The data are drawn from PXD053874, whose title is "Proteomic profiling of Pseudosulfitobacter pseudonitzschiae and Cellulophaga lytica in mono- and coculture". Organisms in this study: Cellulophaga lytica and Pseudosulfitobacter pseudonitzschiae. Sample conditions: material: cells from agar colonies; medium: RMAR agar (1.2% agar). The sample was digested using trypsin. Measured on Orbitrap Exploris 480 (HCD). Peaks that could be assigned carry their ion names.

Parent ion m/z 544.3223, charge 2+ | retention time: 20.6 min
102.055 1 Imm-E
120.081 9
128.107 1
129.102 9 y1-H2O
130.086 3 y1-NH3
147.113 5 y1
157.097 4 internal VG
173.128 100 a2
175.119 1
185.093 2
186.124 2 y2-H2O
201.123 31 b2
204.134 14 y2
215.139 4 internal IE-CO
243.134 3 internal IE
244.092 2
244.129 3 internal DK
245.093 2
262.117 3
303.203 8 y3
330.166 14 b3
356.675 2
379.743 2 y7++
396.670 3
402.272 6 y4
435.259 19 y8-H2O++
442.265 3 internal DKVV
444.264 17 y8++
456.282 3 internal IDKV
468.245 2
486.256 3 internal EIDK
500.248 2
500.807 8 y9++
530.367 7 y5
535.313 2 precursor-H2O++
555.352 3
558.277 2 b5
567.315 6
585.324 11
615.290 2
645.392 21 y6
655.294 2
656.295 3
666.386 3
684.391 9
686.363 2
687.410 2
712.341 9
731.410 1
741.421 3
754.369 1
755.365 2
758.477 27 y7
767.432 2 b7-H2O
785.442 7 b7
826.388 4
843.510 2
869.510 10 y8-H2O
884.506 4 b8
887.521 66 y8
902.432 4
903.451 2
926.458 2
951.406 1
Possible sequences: {"SIEIDKVVGK": "secure"}
PTMs: none; Molecular formula: C48H86N12O16; Error: +1.4 ppm; Protein: Electron transfer flavoprotein alpha subunit (Celly_1954, F0RD75); Location: 184-193; Species: Cellulophaga lytica; Stretches of unproven order: none